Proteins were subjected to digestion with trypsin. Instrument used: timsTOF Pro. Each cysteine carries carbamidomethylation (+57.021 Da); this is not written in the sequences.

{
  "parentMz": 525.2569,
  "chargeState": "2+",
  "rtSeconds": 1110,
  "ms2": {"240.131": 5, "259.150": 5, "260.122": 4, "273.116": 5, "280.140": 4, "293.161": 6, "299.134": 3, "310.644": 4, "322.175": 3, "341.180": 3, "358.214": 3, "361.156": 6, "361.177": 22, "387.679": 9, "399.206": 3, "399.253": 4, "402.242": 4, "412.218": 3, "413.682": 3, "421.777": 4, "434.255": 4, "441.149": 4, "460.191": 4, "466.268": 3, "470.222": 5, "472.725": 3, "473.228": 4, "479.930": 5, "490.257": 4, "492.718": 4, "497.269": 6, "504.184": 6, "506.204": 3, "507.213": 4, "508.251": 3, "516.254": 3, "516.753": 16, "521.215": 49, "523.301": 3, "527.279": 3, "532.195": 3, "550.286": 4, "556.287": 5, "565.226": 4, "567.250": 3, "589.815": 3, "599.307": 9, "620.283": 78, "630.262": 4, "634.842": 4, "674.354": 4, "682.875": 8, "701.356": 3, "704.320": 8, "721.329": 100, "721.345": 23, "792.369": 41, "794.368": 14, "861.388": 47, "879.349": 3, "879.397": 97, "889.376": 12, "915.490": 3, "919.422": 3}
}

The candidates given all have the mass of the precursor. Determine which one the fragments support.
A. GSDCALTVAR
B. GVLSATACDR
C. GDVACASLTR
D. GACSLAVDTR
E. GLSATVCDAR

E: GLSATVCDAR. A count of matched b and y ions gives 0 for A, 1 for B, 0 for C, 1 for D and 7 for E.

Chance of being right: 0.99
Matched peaks: b3-H2O 240.131; internal SAT 260.122; y5++ 310.644; internal TVC 361.156; y3 361.177; y7-H2O++ 387.679; b5-H2O 412.218; y4-NH3 504.184; parent-H2O++ 516.254; y4 521.215; y5 620.283; y6 721.329; y7 792.369; y8-H2O 861.388; y8 879.397